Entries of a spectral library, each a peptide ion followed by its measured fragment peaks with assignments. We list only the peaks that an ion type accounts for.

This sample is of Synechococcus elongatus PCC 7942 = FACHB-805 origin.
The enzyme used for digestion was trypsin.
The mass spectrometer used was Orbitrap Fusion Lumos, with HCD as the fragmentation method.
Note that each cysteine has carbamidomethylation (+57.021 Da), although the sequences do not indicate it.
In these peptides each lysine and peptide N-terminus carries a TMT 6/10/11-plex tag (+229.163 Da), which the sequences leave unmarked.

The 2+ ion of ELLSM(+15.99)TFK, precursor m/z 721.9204
-----
(120.081, 1) imm F
(230.171, 23) tag ion
(331.218, 7) a1
(359.213, 16) b1
(376.276, 8) y1
(444.302, 5) a2
(472.297, 14) b2
(523.345, 11) y2
(557.386, 3) a3
(585.381, 9) b3
(607.366, 2) y3-17
(624.392, 5) y3
(644.419, 5) a4
(672.413, 6) b4
(689.921, 100) precursor-64^2+
(707.429, 4) y4-64
(712.912, 1) precursor-18^2+
(755.449, 2) b5-64
(794.461, 10) y5-64
(856.497, 3) b6-64
(858.458, 3) y5
(907.546, 6) y6-64
(971.545, 1) y6
(1020.633, 5) y7-64
(1021.650, 1) y7-64 isotope
-----
P(correct): 99%

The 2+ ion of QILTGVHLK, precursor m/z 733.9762
-----
(110.071, 8) imm H
(230.170, 100) tag ion
(330.234, 16) a1
(358.229, 53) b1
(376.276, 34) y1
(443.318, 10) a2
(471.313, 31) b2
(489.360, 25) y2
(489.799, 4) b7^2+
(584.397, 20) b3
(626.419, 32) y3
(685.446, 10) b4
(724.973, 6) precursor-18^2+
(725.481, 10) y4
(742.466, 17) b5
(782.508, 18) y5
(813.540, 7) a6
(841.535, 25) b6
(883.556, 17) y6
(978.592, 14) b7
(996.640, 19) y7
(1091.682, 6) b8
(1109.724, 14) y8
-----
P(correct): 99%

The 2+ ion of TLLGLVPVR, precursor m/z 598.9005
-----
(112.087, 35) imm R-17
(158.093, 7) y1-17
(169.134, 25) VP-28 internal
(175.119, 100) y1
(197.129, 20) VP internal
(230.170, 69) tag ion
(257.161, 16) y2-17
(284.197, 6) LLG internal
(303.223, 19) a1
(331.218, 43) b1
(354.214, 80) y3-17
(371.240, 33) y3
(416.307, 11) a2
(444.302, 37) b2
(453.283, 5) y4-17
(470.308, 8) y4
(557.386, 23) b3
(583.393, 5) y5
(589.895, 13) precursor-18^2+
(614.407, 63) b4
(640.414, 33) y6
(699.497, 20) a5
(727.492, 83) b5
(753.498, 29) y7
(798.564, 8) a6
(826.560, 63) b6
(866.582, 33) y8
(1022.682, 7) b8
-----
P(correct): 99%

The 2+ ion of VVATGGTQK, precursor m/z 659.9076
-----
(230.171, 100) tag ion
(301.244, 42) a1
(329.239, 71) b1
(376.276, 21) y1
(400.313, 9) a2
(428.307, 41) b2
(471.349, 3) a3
(499.345, 26) b3
(504.335, 10) y2
(572.397, 3) a4
(600.392, 15) b4
(605.383, 5) y3
(650.904, 9) precursor-18^2+
(657.415, 5) b5
(662.403, 9) y4
(714.436, 6) b6
(719.426, 27) y5
(787.489, 2) a7
(815.483, 8) b7
(820.473, 27) y6
(891.510, 39) y7
(915.547, 2) a8
(943.540, 6) b8
(972.562, 2) y8-18
(990.578, 45) y8
-----
P(correct): 99%

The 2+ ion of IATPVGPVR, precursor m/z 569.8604
-----
(112.087, 17) imm R-17
(158.093, 4) y1-17
(175.119, 38) y1
(230.170, 100) tag ion
(254.150, 6) PVG internal
(257.161, 3) y2-17
(315.260, 32) a1
(343.254, 66) b1
(354.213, 13) y3-17
(371.240, 3) y3
(411.235, 20) y4-17
(414.291, 17) b2
(428.262, 5) y4
(487.345, 4) a3
(497.328, 5) b3-18
(515.339, 28) b3
(560.859, 5) precursor-18^2+
(607.357, 8) y6-17
(624.383, 16) y6
(683.464, 6) a5
(711.460, 16) b5
(725.431, 9) y7
(768.482, 25) b6
(796.468, 33) y8
-----
P(correct): 99%

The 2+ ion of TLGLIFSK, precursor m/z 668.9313
-----
(120.081, 8) imm F
(230.171, 100) tag ion
(303.223, 9) a1
(331.218, 24) b1
(376.276, 22) y1
(416.307, 4) a2
(444.303, 14) b2
(463.309, 14) y2
(501.324, 13) b3
(586.414, 5) a4
(610.377, 19) y3
(614.408, 22) b4
(699.499, 3) a5
(723.461, 14) y4
(727.493, 16) b5
(836.545, 4) y5
(874.561, 8) b6
(893.565, 15) y6
(1006.650, 11) y7
-----
P(correct): 99%